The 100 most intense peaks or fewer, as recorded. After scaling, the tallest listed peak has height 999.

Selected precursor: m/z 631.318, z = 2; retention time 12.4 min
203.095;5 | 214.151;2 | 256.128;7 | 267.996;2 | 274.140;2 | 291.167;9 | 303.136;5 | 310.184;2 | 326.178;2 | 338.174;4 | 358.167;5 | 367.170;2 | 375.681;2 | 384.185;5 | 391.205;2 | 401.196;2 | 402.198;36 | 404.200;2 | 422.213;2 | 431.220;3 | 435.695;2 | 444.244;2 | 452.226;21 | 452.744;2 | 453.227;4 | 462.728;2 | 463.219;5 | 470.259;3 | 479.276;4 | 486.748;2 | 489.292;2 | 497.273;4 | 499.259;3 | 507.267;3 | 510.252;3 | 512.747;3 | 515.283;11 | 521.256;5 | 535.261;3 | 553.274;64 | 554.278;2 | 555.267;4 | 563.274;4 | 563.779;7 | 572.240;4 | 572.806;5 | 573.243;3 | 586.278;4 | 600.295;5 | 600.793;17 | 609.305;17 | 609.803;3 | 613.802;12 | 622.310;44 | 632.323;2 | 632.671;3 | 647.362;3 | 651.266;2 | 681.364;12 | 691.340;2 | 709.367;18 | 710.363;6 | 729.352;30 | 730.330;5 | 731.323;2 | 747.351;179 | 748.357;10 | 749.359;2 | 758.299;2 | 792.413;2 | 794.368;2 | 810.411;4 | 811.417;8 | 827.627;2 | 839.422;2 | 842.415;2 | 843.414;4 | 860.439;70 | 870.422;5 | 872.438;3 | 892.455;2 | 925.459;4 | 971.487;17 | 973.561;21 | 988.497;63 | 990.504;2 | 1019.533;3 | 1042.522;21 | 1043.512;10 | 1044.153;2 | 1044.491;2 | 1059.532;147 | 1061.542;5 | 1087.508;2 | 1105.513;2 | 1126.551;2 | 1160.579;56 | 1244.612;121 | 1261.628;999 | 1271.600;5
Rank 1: TTAQIH[+57.0215]TNYR
Certainty: 0.90
Lower-ranked matches: none
Modified residues: carbamidomethylation on H6
Calculated monoisotopic mass: 1260.6211 Da
Bonds covered: 9 of 9
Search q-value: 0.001
Precursor neutral mass: 1260.621 Da
Residues the ladder does not order: none
Annotated peaks: 452.226 (y3); 553.274 (y4); 747.351 (y5); 860.439 (y6); 988.497 (y7); 1059.532 (y8); 1160.579 (y9); 274.140 (b3); 402.198 (b4); 515.283 (b5); 709.367 (b6); 810.411 (b7); 462.728 (b8 2+); 1087.508 (b9); 535.261 (y4-H2O); 730.330 (y5-NH3); 843.414 (y6-NH3); 422.213 (y6-NH3 2+); 256.128 (b3-H2O); 384.185 (b4-H2O); 497.273 (b5-H2O); 681.364 (a6); 622.310 (prec-H2O 2+); 1261.628 (prec); 507.267 (int(AQIH[+57.0215])); 573.243 (int(H[+57.0215]TNY)); 453.227 (y3 isotope); 554.278 (y4 isotope); 748.357 (y5 isotope); 749.359 (y5 2nd isotope)

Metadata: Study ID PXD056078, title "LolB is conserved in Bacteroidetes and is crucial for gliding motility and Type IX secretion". Sampled organism(s): Flavobacterium johnsoniae. Digest: trypsin. The spectra were recorded on timsTOF Pro.